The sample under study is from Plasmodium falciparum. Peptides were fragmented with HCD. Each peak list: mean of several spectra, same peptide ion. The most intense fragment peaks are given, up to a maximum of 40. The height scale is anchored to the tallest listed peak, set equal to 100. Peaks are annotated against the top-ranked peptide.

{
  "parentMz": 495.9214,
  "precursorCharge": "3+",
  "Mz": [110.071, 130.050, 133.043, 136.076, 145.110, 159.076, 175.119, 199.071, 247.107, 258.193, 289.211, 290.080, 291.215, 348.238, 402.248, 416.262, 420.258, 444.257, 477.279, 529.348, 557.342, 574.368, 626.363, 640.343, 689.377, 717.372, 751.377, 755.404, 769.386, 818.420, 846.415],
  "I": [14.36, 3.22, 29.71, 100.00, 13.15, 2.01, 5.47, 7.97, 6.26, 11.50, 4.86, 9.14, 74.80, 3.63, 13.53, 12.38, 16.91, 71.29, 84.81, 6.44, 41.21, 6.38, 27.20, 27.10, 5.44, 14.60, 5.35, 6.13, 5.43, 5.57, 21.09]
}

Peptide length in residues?
Length: 10 residues.

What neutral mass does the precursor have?
Multiplying (m/z − 1.00728) by 3 gives a neutral mass of 1484.742 Da.

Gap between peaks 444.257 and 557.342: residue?
They sit 113.085 apart, and that matches leucine or isoleucine (L/I) (residue mass 113.084).

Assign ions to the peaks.
133.043  C(cam) immonium
136.076  Y immonium
145.110  intact tag
258.193  b1
290.080  int C(+57.02)E
291.215  y1
402.248  y2-18
416.262  a3
420.258  y2
444.257  b3
477.279  y3
529.348  a4
557.342  b4
640.343  y4
689.377  a5
717.372  b5
751.377  y5-18
769.386  y5
818.420  a6
846.415  b6

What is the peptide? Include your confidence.
(+144.10)-IGELC(+57.02)EYGEK(+144.10)
P(correct): 99%